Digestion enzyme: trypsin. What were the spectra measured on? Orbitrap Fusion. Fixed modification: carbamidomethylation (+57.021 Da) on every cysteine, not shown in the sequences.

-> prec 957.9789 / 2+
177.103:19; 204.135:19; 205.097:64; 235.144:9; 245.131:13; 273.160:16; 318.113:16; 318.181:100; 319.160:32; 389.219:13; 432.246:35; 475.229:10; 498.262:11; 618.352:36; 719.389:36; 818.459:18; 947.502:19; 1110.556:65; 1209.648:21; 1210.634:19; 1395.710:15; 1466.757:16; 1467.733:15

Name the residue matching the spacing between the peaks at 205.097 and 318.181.
The spacing of 113.084 matches leucine or isoleucine (L/I), whose residue mass is 113.084.

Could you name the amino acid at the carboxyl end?
Lysine, written K.

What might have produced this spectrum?
GFLMADAVYEVTSVLDGK
Probability correct: 99%

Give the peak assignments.
177.103	a2
204.135	y2
205.097	b2
245.131	int. LM
318.113	int. MAD
318.181	b3
319.160	y3
432.246	y4
618.352	y6
719.389	y7
818.459	y8
947.502	y9
1110.556	y10
1209.648	y11
1395.710	y13
1466.757	y14

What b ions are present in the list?
b2 and b3.

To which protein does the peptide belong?
Probable branched-chain-amino-acid aminotransferase (SPO3604, Q5LMF9, Ruegeria pomeroyi), residues 25 to 42.

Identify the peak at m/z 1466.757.
At m/z 1466.757: y14, corresponding to the last 14 residues (ADAVYEVTSVLDGK), charge 1+.